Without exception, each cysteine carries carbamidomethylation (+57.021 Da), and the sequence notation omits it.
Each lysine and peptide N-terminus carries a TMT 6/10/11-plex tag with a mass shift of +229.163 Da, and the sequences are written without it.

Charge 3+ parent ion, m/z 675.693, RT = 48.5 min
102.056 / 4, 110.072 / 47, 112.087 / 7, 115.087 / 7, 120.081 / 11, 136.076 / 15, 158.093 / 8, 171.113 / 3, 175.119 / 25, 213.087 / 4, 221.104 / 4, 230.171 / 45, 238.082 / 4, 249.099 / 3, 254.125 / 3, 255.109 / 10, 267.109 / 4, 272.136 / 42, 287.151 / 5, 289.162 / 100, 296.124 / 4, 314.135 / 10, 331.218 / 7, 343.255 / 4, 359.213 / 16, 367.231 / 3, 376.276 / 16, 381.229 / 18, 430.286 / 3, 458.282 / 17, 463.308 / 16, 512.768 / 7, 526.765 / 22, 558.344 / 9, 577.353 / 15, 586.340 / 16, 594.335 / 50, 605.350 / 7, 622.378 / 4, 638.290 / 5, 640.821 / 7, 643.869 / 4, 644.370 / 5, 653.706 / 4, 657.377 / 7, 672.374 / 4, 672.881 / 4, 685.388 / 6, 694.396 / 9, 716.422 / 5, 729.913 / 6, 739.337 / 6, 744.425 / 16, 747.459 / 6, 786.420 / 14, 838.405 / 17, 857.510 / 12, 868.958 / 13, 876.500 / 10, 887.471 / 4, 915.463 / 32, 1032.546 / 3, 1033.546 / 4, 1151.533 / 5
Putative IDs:
#1 EVFRLPTDVTAYDNR - very high
Modifications: only the fixed ones; Theoretical neutral mass: 2024.0530 Da; Backbone bonds with an ion: 11 of 14; Organism: Mus musculus
Peak assignments: Imm-E = 102.056, Imm-R-NH3 = 112.087, Imm-F = 120.081, Imm-Y = 136.076, y1-NH3 = 158.093, y1 = 175.119, tag ion = 230.171, y2-NH3 = 272.136, y2 = 289.162, int. PTD-H2O = 296.124, int. PTD = 314.135, a1 = 331.218, b1 = 359.213, b4^2+ = 381.229, a2 = 430.286, b2 = 458.282, a3 = 577.353, b8^2+ = 594.335, b3 = 605.350, y5 = 638.290, b9^2+ = 643.869, b9^2+ 13C = 644.370, b10-H2O^2+ = 685.388, b10^2+ = 694.396, b11^2+ = 729.913, y6 = 739.337, b4-NH3 = 744.425, y7 = 838.405, b5-NH3 = 857.510, b13^2+ = 868.958, y10 = 1151.533

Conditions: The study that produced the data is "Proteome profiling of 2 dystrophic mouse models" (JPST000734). The sample was obtained from Mus musculus. Experimental condition: strain: C57BL/6 background; material: tibialis anterior muscle; health: mixed: healthy and Duchenne muscular dystrophy models; time: 16 weeks of age; multiplexed genotypes: wild type, mdx, mdx52 (3 mice each); fraction: IEF fraction 41. Proteolytic enzyme: trypsin. Spectra were recorded on Q Exactive using HCD fragmentation.